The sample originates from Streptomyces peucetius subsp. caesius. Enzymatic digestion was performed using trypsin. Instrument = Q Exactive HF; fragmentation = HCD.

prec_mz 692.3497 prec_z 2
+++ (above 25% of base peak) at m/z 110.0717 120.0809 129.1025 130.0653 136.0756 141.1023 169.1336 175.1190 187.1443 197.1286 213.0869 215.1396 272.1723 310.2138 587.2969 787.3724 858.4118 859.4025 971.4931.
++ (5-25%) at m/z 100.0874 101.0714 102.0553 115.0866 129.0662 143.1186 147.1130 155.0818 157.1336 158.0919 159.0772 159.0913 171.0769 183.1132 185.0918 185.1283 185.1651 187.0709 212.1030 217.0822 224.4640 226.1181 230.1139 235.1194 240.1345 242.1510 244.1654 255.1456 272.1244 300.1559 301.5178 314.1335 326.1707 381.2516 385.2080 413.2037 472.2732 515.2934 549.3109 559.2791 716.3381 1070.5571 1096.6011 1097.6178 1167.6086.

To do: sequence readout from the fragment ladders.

The neutral mass calculated from the precursor m/z 692.3497 and charge 2+ is 1382.685 Da.

y series, read from the C-terminus, beginning at water plus a proton (19.018):
y1 175.1190: +156.1012 = R
y2 272.1723: +97.0533 = P
y4 587.2969: +315.1246 = possibly E + W (order not shown)
y5 716.3381: +129.0412 = E
y6 787.3724: +71.0343 = A
y7 858.4118: +71.0394 = A
y8 971.4931: +113.0813 = L/I
y9 1070.5571: +99.0640 = V
y10 1167.6086: +97.0515 = P
Remaining mass between the last y ion and MH+: 216.08 = possibly D + T, or E + S (order not shown)

b fragments, read from the N-terminus, starting with one proton (1.007):
b2 217.0822: +216.0749 = possibly D + T, or E + S (order not shown)
b3 314.1335: +97.0513 = P
b4 413.2037: +99.0702 = V

Together the steps give [216.0749 Da]PVLAAE[315.1246 Da]PR, with each open stretch written as its mass. L = Leu or Ile.

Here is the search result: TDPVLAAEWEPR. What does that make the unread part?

Gap 216.0749 -> TD (216.075)
Gap 315.1246 -> WE (315.122)
Peptide mass: 1382.683 Da (calculated).

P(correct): 99%
Annotated peaks: 971.4931: y_8, 858.4118: y_7, 272.1723: y_2, 787.3724: y_6, 175.1190: y_1, 587.2969: y_4, 310.2138: internal-PVL, 314.1335: b_3, 1070.5571: y_9, 716.3381: y_5, 217.0822: b_2, 1167.6086: y_10, 255.1456: y_2-NH3, 385.2080: a_4, 413.2037: b_4, 102.0553: immonium E, 159.0913: immonium W, 272.1244: internal-AAE, 158.0919: y_1-NH3, 381.2516: internal-PVLA